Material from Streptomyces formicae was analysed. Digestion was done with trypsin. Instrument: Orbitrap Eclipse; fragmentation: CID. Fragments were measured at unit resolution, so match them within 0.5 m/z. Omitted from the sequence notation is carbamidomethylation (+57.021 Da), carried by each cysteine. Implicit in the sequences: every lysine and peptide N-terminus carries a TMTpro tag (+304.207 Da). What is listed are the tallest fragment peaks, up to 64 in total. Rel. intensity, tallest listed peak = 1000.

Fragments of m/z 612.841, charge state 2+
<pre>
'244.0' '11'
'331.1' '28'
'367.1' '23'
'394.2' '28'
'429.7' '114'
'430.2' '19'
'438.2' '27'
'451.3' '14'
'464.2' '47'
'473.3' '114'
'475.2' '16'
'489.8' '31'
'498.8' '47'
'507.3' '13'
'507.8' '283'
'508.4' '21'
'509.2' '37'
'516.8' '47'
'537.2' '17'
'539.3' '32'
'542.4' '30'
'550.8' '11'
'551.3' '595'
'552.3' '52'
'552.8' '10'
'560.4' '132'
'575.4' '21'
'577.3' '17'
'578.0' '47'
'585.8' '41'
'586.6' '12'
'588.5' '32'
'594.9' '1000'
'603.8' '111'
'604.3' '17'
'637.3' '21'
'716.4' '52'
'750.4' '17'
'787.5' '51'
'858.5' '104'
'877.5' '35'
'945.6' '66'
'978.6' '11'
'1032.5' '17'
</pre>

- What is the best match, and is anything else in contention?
  GILGAAASSSS
Match probability: 0.99

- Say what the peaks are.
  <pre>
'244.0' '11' unassigned
'331.1' '28' unassigned
'367.1' '23' y4
'394.2' '28' unassigned
'429.7' '114' unassigned
'430.2' '19' unassigned
'438.2' '27' y5
'451.3' '14' unassigned
'464.2' '47' unassigned
'473.3' '114' unassigned
'475.2' '16' unassigned
'489.8' '31' unassigned
'498.8' '47' unassigned
'507.3' '13' unassigned
'507.8' '283' unassigned
'508.4' '21' unassigned
'509.2' '37' y6
'516.8' '47' unassigned
'537.2' '17' unassigned
'539.3' '32' unassigned
'542.4' '30' unassigned
'550.8' '11' unassigned
'551.3' '595' unassigned
'552.3' '52' unassigned
'552.8' '10' unassigned
'560.4' '132' a3
'575.4' '21' unassigned
'577.3' '17' unassigned
'578.0' '47' unassigned
'585.8' '41' unassigned
'586.6' '12' unassigned
'588.5' '32' b3
'594.9' '1000' unassigned
'603.8' '111' p-H2O 2+
'604.3' '17' unassigned
'637.3' '21' y8
'716.4' '52' b5
'750.4' '17' unassigned
'787.5' '51' b6
'858.5' '104' b7
'877.5' '35' unassigned
'945.6' '66' b8
'978.6' '11' unassigned
'1032.5' '17' unassigned
</pre>

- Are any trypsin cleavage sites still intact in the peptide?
  Zero.

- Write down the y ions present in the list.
  y4, y5, y6 and y8.

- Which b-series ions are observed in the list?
  b3, b5, b6, b7 and b8.

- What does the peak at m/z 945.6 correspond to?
  The peak at m/z 945.6 is b8: the first 8 residues (GILGAAAS), charge 1+.